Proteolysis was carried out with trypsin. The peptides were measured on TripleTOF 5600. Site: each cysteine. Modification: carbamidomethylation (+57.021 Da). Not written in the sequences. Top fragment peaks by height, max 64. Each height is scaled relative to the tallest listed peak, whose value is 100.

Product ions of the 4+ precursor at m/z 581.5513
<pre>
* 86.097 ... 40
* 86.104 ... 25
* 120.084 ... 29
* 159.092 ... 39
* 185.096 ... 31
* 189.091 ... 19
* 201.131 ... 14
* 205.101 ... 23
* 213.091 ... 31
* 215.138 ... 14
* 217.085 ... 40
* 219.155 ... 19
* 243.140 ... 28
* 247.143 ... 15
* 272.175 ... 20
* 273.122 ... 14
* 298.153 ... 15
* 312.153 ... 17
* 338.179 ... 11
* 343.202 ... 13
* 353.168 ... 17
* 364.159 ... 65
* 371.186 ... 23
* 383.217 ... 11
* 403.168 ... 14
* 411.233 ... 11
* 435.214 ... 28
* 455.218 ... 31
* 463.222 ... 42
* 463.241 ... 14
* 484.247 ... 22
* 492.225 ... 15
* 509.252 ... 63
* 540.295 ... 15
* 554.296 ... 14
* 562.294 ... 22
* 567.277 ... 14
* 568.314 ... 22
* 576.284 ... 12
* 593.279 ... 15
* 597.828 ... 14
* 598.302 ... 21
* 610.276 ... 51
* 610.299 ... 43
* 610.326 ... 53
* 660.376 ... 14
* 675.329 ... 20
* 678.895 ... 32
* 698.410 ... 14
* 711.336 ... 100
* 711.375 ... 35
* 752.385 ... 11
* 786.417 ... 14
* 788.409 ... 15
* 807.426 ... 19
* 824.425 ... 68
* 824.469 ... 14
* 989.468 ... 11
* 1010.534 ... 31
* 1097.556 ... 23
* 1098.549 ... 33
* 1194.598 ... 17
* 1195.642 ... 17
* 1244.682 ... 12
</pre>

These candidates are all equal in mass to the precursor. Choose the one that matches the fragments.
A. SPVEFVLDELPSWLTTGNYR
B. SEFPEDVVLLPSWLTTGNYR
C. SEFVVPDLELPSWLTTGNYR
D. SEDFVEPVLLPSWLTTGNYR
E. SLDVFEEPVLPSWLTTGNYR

Which one? C, SEFVVPDLELPSWLTTGNYR. How many b and y ions match? 7 for A, 8 for B, 10 for C, 8 for D and 8 for E.

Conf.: secure, 99%
Assigned peaks:
m/z 711.336: y6
m/z 824.425: y7
m/z 364.159: b3
m/z 509.252: y4
m/z 610.299: y5
m/z 463.222: b4
m/z 86.097: imm(L/I)
m/z 217.085: b2
m/z 159.092: imm(W)
m/z 455.218: internal-PDLE
m/z 120.084: imm(F)
m/z 1097.556: y9
m/z 562.294: b5
m/z 189.091: a2
m/z 1194.598: y10
m/z 492.225: y4-NH3
m/z 593.279: y5-NH3
m/z 273.122: internal-TGN
m/z 338.179: y2